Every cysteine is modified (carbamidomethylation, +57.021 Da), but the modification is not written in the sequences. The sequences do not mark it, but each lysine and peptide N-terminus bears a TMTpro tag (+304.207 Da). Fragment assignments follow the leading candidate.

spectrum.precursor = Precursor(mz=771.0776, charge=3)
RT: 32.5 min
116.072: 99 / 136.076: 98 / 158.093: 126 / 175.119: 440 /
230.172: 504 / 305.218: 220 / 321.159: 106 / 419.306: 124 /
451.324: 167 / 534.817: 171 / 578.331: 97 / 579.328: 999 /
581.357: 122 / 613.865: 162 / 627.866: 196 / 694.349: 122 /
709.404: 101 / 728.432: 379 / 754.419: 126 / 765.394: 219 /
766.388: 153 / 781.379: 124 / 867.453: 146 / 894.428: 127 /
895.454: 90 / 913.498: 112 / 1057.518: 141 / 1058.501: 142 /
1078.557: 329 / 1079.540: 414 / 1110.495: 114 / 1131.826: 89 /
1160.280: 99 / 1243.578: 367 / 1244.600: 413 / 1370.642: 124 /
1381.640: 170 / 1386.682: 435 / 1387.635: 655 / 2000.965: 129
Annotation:
- y1 +R, 175.119
- y4 +LQY, 579.328
- y5 +D, 694.349
- y6 +A, 765.394
- y7 +E, 894.428
- y10 +SVY, 1243.578
- b4^2+, 534.817
- b5^2+ +S, 578.331
- b6^2+ +V, 627.866
- b7^2+ +Y, 709.404
- y1-NH3, 158.093
- y2-NH3, 321.159
- imm Y, 136.076
- whole tag, 305.218
Best match: SKEDSVYEADLQYR, probability 0.99
Modified residues: only the fixed ones
Calculated mass: 2310.1989 Da
Mass error: +5.2 ppm
Intensity explained: 38%
Bond coverage: 8 of 13
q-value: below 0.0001
Protein's organism: Mus musculus
Order not fixed by the main ion series: S1-D4, L11-Y13

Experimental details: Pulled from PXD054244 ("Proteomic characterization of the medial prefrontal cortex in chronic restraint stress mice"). Source organism: Mus musculus. Digestion enzyme: trypsin. MS instrument: Orbitrap Fusion Lumos.